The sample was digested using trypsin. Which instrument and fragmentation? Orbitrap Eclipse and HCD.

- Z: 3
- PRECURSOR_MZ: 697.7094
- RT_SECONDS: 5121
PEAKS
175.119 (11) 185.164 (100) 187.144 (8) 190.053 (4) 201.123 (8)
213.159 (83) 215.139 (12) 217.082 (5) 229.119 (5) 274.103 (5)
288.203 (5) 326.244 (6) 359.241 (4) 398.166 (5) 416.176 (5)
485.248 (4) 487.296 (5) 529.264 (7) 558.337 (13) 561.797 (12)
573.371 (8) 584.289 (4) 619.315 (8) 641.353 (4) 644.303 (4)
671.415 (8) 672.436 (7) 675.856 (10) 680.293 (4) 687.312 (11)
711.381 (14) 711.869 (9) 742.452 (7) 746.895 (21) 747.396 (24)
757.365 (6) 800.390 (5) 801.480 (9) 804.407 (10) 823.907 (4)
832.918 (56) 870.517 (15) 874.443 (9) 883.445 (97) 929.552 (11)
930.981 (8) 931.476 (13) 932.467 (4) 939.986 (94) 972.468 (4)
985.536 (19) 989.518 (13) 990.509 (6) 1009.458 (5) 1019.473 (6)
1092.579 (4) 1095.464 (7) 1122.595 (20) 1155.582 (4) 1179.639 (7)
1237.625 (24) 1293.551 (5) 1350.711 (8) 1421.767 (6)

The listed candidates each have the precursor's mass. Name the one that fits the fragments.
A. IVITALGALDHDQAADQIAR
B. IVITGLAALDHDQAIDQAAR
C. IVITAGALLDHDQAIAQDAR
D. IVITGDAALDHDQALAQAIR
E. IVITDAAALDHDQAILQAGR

Answer: D
Compare the matched b and y ions: 9 for A, 8 for B, 7 for C, 25 for D and 7 for E.

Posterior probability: 0.99
Fragment assignments: 185.164 -> a2, 883.445 -> y17(2+), 939.986 -> y18(2+), 213.159 -> b2, 832.918 -> y16(2+), 1237.625 -> y11, 747.396 -> y14(2+) M+1, 746.895 -> y14(2+), 1122.595 -> y10, 985.536 -> y9, 870.517 -> y8, 711.381 -> y13(2+), 989.518 -> y19(2+), 558.337 -> y5, 931.476 -> y18-NH3(2+), 215.139 -> int IT, 561.797 -> y10(2+), 175.119 -> y1, 675.856 -> y12(2+), 804.407 -> y15(2+), 874.443 -> y17-H2O(2+), 187.144 -> int IT-CO, 671.415 -> y6, 619.315 -> y11(2+), 201.123 -> int LD-CO, 930.981 -> y18-H2O(2+), 1350.711 -> y12, 742.452 -> y7, 1421.767 -> y13, 326.244 -> b3, 288.203 -> y2, 274.103 -> int TGD, 487.296 -> y4, 229.119 -> int LD, 359.241 -> y3, 823.907 -> y16-H2O(2+)